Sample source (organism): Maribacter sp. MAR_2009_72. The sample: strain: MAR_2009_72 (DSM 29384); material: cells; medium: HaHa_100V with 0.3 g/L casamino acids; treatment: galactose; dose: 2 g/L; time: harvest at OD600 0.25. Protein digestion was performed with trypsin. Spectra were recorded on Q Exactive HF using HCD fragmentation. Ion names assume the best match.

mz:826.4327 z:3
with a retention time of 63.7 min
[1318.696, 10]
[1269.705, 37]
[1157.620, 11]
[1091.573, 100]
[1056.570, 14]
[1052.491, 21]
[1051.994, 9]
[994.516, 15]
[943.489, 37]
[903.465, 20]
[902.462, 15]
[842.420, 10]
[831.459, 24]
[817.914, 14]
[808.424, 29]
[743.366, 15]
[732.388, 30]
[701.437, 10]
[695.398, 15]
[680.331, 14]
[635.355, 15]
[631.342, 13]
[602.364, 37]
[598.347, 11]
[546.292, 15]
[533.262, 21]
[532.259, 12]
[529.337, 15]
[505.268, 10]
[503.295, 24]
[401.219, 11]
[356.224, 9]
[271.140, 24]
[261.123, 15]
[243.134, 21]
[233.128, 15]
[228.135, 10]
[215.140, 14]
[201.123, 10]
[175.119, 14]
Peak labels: {"y7": 631.342, "y8": 732.388, "y9": 831.459, "y10": 994.516, "y11": 1091.573, "y11^2": 546.292, "y13": 1318.696, "b2": 243.134, "b3": 356.224, "a2": 215.140}
Possible identities: {"IELSSSAQTEINLPYVTATASGPK": 0.90}
Formula: C108H177N27O39; Mass error: +2.7 ppm; Share of listed intensity explained: 33%; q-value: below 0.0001